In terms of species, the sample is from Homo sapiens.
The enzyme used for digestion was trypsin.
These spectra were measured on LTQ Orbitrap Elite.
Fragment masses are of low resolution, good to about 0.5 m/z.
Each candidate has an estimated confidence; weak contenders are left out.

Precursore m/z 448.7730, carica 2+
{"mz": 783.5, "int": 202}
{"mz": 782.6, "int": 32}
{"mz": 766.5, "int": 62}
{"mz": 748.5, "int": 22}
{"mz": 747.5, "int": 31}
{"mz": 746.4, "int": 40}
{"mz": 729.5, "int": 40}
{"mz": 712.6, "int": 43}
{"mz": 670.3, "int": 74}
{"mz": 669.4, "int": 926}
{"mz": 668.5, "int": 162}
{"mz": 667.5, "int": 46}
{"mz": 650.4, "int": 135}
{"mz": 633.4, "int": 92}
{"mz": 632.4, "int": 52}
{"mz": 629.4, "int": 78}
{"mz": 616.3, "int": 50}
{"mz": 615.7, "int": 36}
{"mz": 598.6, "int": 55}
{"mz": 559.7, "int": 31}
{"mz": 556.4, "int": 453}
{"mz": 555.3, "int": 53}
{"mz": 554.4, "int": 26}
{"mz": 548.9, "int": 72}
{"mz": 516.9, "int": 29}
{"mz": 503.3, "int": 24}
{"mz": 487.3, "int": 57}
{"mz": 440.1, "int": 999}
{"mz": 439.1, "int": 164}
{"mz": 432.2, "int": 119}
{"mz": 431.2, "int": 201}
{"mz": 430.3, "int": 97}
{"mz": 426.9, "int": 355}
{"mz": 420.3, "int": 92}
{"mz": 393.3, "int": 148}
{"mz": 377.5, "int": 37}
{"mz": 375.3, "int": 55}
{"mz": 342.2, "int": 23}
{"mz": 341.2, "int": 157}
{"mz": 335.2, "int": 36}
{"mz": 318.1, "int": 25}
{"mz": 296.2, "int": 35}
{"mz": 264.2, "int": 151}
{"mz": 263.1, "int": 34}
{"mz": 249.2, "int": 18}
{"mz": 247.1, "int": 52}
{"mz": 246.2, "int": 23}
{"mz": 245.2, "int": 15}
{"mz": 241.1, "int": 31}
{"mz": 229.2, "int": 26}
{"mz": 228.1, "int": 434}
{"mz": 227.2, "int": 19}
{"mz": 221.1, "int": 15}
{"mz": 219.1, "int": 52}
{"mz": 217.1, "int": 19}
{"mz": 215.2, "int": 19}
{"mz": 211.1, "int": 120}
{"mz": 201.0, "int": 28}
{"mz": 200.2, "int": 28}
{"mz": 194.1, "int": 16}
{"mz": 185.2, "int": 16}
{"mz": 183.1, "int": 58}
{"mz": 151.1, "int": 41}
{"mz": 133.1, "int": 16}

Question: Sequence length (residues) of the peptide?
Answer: Residue count: 7.

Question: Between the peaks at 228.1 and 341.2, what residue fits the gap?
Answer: Gap 113.1: leucine or isoleucine (L/I), residue mass 113.1.

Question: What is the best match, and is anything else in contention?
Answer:
1. LNLYELK[Label:2H(4)] (prob. 99%)

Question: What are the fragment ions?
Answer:
m/z 151.1: y(1)
m/z 200.2: a(2)
m/z 211.1: b(2)-17
m/z 228.1: b(2)
m/z 264.2: y(2)
m/z 335.2: y(5)^2
m/z 341.2: b(3)
m/z 375.3: y(3)-18
m/z 393.3: y(3)
m/z 440.1: precursor-18^2
m/z 487.3: b(4)-17
m/z 556.4: y(4)
m/z 616.3: b(5)-17
m/z 633.4: b(5)
m/z 669.4: y(5)
m/z 670.3: y(5) M+1
m/z 729.5: b(6)-17
m/z 746.4: b(6)
m/z 766.5: y(6)-17
m/z 783.5: y(6)

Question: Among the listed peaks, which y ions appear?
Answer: y1, y2, y3, y4, y5 and y6.

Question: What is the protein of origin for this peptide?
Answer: Proteasome subunit beta type-3 (PSMB3, P49720), residues 71 to 77.

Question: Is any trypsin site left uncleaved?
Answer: Zero missed sites.